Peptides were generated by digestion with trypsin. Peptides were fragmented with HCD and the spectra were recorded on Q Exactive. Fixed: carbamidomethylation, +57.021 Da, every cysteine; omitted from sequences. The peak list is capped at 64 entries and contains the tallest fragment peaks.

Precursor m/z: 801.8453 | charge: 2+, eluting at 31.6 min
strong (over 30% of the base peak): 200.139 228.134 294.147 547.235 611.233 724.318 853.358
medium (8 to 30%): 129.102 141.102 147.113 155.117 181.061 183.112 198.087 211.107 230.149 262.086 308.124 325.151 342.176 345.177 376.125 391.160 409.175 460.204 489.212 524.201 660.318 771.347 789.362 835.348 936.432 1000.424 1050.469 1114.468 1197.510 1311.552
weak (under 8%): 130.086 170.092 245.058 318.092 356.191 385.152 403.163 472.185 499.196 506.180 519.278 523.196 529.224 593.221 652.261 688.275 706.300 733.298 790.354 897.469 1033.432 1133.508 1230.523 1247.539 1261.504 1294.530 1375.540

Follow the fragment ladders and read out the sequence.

Neutral mass 1601.676 Da (precursor m/z 801.8453, 2+).

y series, read from the C-terminus, beginning at water plus a proton (19.018):
y1 147.113: +128.095 = K
y2 294.147: +147.034 = M(+15.99)
y3 409.175: +115.028 = D
y4 524.201: +115.026 = D
y5 611.233: +87.032 = S
y6 724.318: +113.085 = L/I
y7 853.358: +129.040 = E
y8 1000.424: +147.066 = F
y9 1114.468: +114.044 = N
y10 1261.504: +147.036 = M(+15.99)
y11 1375.540: +114.036 = N
Remainder from the last y ion to MH+: 227.14 = possibly A + R, or L/I + N, or Q + V

b-ion ladder, read starting at the N-terminus, from a single proton (1.007):
b2 228.134: +227.127 = possibly A + R, or L/I + N, or Q + V
b3 342.176: +114.042 = N
b4 489.212: +147.036 = M(+15.99)

Putting the steps together: (227.127 Da)NM(+15.99)NFELSDDM(+15.99)K. This is not a full sequence. L is written for L/I.

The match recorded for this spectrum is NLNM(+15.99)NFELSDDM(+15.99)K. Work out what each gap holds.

- NL: calculated 227.127, observed 227.127
Whole peptide: calculated 1601.670 Da, measured 1601.676.

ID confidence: almost certain
Peak assignments: 147.113 = y1; 294.147 = y2; 409.175 = y3; 524.201 = y4; 611.233 = y5; 724.318 = y6; 853.358 = y7; 1000.424 = y8; 1114.468 = y9; 1261.504 = y10; 1375.540 = y11; 688.275 = y11^2+; 228.134 = b2; 342.176 = b3; 489.212 = b4; 129.102 = y1-18; 130.086 = y1-17; 230.149 = y2-64; 345.177 = y3-64; 391.160 = y3-18; 460.204 = y4-64; 547.235 = y5-64; 593.221 = y5-18; 660.318 = y6-64; 706.300 = y6-18; 789.362 = y7-64; 835.348 = y7-18; 936.432 = y8-64; 1050.469 = y9-64; 1197.510 = y10-64; 1311.552 = y11-64; 211.107 = b2-17; 325.151 = b3-17; 472.185 = b4-17; 733.298 = b6-17; 200.139 = a2; 262.086 = int NM(+15.99); 318.092 = int SDD; 376.125 = int NM(+15.99)N; 523.196 = int NM(+15.99)NF